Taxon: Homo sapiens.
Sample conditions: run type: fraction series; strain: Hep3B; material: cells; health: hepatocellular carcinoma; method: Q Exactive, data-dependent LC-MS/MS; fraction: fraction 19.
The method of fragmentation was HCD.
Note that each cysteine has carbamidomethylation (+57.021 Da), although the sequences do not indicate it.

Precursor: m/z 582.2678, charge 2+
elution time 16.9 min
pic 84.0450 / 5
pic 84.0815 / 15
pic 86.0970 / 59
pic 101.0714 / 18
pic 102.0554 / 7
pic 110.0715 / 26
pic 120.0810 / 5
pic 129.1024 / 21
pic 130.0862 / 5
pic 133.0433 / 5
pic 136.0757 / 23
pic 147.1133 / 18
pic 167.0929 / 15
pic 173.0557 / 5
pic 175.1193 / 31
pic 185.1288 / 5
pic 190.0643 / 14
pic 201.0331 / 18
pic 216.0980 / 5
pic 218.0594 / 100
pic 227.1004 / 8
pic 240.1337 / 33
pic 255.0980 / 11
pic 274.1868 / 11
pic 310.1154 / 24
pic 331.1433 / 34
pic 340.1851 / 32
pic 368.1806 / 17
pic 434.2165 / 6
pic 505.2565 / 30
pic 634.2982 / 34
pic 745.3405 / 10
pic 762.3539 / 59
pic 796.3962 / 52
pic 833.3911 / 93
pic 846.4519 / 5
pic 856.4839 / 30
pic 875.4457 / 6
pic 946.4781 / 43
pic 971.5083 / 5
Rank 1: GCLAQEACVR - near certain
Precursor error: -1.1 ppm
Protein match: Peroxisomal bifunctional enzyme (EHHADH, Q08426)
Taxon: Homo sapiens
Observed mass: 1162.521 Da
Assignments:
pic 84.0450 / 5 [imm(E-H2O)]
pic 84.0815 / 15 [?]
pic 86.0970 / 59 [imm(L/I)]
pic 101.0714 / 18 [imm(Q)]
pic 102.0554 / 7 [imm(E)]
pic 110.0715 / 26 [?]
pic 120.0810 / 5 [?]
pic 129.1024 / 21 [?]
pic 130.0862 / 5 [?]
pic 133.0433 / 5 [imm(C(cam))]
pic 136.0757 / 23 [?]
pic 147.1133 / 18 [?]
pic 167.0929 / 15 [?]
pic 173.0557 / 5 [?]
pic 175.1193 / 31 [y1]
pic 185.1288 / 5 [LA internal]
pic 190.0643 / 14 [a2]
pic 201.0331 / 18 [?]
pic 216.0980 / 5 [?]
pic 218.0594 / 100 [b2]
pic 227.1004 / 8 [?]
pic 240.1337 / 33 [?]
pic 255.0980 / 11 [?]
pic 274.1868 / 11 [y2]
pic 310.1154 / 24 [?]
pic 331.1433 / 34 [b3]
pic 340.1851 / 32 [?]
pic 368.1806 / 17 [?]
pic 434.2165 / 6 [y3]
pic 505.2565 / 30 [y4]
pic 634.2982 / 34 [y5]
pic 745.3405 / 10 [y6-NH3]
pic 762.3539 / 59 [y6]
pic 796.3962 / 52 [?]
pic 833.3911 / 93 [y7]
pic 846.4519 / 5 [?]
pic 856.4839 / 30 [?]
pic 875.4457 / 6 [?]
pic 946.4781 / 43 [y8]
pic 971.5083 / 5 [?]